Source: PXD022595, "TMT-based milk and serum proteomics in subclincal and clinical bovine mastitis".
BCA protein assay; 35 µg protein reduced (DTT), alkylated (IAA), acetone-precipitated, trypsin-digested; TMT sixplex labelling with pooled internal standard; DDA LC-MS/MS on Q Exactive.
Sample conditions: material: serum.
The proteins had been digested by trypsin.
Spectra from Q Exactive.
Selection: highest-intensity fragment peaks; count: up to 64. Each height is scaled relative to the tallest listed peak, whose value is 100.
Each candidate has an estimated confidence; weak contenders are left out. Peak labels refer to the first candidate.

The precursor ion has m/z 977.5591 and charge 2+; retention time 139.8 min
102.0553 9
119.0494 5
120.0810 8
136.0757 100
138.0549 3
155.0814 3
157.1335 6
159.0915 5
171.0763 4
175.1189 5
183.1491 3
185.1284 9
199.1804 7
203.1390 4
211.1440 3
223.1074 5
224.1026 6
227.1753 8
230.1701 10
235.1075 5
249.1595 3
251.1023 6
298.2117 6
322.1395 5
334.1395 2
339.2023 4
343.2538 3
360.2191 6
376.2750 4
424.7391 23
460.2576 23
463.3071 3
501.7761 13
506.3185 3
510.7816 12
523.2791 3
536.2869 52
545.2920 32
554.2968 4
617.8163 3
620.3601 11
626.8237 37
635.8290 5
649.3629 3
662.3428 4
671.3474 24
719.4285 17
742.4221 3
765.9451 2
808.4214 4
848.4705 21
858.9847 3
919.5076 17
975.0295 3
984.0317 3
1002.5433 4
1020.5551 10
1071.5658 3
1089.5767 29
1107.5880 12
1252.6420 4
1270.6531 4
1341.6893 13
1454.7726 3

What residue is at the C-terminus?
A, alanine.

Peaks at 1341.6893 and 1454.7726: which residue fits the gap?
The gap equals 113.0833 and corresponds to leucine or isoleucine (L/I), which has a residue mass of 113.0841.

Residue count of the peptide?
Its length is 16 residues.

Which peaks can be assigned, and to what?
ion	m/z
y2	203.1390
b1	343.2538
b2	506.3185
b3	620.3601
b4	719.4285
b5	848.4705
b6	919.5076
b7	1020.5551
b8	1107.5880
b9	1270.6531
b10	1341.6893
b11	1454.7726
y2-H2O	185.1284
y3-H2O	298.2117
b7-H2O	1002.5433
b8-H2O	1089.5767
b9-H2O	1252.6420
internal SYA	322.1395
Imm-E	102.0553
Imm-Y	136.0757
cleaved tag	230.1701

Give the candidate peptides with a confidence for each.
[+229.1629]-LYNVEATSYALLALLA, 99%

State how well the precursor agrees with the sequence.
Theoretical m/z 977.5586; mass error +0.6 ppm.

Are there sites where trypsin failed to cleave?
No, none.

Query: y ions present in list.
y2.